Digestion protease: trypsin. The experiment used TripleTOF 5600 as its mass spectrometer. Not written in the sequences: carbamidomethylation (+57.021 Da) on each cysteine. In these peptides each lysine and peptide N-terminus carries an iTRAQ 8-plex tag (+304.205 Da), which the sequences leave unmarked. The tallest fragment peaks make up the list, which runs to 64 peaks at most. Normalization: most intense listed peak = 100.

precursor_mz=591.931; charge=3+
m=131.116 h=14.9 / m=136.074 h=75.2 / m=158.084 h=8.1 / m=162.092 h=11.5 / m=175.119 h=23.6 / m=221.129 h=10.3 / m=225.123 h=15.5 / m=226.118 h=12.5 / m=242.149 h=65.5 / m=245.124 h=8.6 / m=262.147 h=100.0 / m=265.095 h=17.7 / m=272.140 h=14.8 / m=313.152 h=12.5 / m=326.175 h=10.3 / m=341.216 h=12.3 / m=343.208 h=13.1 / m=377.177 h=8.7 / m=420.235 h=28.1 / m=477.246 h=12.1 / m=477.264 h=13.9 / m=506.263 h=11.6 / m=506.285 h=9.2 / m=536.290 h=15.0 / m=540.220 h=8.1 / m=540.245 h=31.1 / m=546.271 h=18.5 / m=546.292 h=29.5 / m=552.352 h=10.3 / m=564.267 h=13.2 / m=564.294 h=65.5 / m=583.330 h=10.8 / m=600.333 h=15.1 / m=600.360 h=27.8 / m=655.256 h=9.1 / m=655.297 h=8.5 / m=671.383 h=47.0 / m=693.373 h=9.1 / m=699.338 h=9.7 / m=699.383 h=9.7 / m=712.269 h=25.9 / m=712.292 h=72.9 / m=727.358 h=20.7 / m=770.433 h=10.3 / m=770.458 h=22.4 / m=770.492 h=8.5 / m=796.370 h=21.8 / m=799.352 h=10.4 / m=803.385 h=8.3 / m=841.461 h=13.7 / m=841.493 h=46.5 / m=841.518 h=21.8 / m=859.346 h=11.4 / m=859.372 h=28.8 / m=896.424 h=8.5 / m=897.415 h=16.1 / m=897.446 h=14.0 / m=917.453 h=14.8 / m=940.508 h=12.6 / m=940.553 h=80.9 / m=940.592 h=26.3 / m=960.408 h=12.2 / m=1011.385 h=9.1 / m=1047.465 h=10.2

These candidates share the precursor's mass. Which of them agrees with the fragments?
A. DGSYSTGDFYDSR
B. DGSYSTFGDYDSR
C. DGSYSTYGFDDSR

DGSYSTFGDYDSR, option B. The b and y ion matches total 10 for A, 12 for B and 9 for C.

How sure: near certain
Marked peaks:
Y immonium: 136.074
y1: 175.119
y2-NH3: 245.124
y2: 262.147
y3: 377.177
b1: 420.235
b2: 477.264
a3: 536.290
y4: 540.245
b3-H2O: 546.292
b3: 564.294
y5: 655.256
y6: 712.292
b4: 727.358
b5-H2O: 796.370
y7: 859.346
b6-H2O: 897.415
y8: 960.408